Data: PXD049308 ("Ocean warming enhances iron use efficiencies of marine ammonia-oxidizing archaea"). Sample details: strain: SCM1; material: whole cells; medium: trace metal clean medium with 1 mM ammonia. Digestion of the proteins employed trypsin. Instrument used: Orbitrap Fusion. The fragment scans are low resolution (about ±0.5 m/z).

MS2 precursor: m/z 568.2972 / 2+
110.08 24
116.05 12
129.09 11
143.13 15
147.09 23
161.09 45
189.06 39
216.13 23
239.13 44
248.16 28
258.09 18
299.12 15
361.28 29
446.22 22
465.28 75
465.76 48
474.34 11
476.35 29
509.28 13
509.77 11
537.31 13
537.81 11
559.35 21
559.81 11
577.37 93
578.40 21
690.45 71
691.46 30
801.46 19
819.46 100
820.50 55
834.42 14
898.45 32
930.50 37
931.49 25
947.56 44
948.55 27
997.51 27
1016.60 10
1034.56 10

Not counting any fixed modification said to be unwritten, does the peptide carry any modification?
No, none to report.

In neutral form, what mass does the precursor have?
In daltons, 1134.580, from (m/z − 1.00728) × 2.

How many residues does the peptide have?
10 amino acid residues.

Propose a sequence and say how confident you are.
1) TSQEITDLTK	0.99

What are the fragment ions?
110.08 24 ?
116.05 12 ?
129.09 11 y1-H2O
143.13 15 ?
147.09 23 y1
161.09 45 a2
189.06 39 b2
216.13 23 ?
239.13 44 ?
248.16 28 y2
258.09 18 ?
299.12 15 b3-H2O
361.28 29 y3
446.22 22 b4
465.28 75 ?
465.76 48 ?
474.34 11 y8²⁺
476.35 29 y4
509.28 13 ?
509.77 11 ?
537.31 13 ?
537.81 11 ?
559.35 21 ?
559.81 11 ?
577.37 93 y5
578.40 21 y5 13C
690.45 71 y6
691.46 30 y6 13C
801.46 19 y7-H2O
819.46 100 y7
820.50 55 y7 13C
834.42 14 ?
898.45 32 ?
930.50 37 y8-NH3
931.49 25 y8-NH3 13C
947.56 44 y8
948.55 27 y8 13C
997.51 27 ?
1016.60 10 y9-H2O
1034.56 10 y9

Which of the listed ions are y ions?
y1, y2, y3, y4, y5, y6, y7, y8 and y9.

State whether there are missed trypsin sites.
None present.

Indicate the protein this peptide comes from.
3-hydroxybutyryl-CoA dehydrogenase (Nmar_1028, A9A3J2), residues 160 to 169.